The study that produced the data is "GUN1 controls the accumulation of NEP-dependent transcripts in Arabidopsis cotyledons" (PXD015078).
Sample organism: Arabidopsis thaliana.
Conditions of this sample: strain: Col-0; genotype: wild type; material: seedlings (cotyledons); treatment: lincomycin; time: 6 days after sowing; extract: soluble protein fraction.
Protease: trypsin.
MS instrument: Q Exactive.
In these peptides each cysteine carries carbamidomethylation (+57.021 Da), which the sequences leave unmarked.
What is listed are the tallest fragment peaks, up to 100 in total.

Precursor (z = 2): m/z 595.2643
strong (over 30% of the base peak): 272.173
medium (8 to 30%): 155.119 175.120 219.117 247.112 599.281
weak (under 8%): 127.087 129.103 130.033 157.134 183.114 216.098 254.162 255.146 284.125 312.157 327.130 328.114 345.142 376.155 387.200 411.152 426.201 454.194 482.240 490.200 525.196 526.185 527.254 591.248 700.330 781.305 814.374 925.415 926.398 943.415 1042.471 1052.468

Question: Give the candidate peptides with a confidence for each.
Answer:
- M[Oxidation]VENTPDDPR [99%]

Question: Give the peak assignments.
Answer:
175.120 y1
272.173 y2
387.200 y3
599.281 y5
700.330 y6
814.374 y7
943.415 y8
247.112 b2
376.155 b3
490.200 b4
591.248 b5
254.162 y2-H2O
255.146 y2-NH3
926.398 y8-NH3
183.114 b2-CH4SO
312.157 b3-CH4SO
426.201 b4-CH4SO
219.117 a2
216.098 internal NT
327.130 internal ENT-H2O
328.114 internal PDD
345.142 internal ENT

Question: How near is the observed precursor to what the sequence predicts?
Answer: Taking 595.2613 as the calculated m/z, the error equals +5.0 ppm.

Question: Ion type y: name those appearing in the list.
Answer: y1, y2, y3, y5, y6, y7 and y8.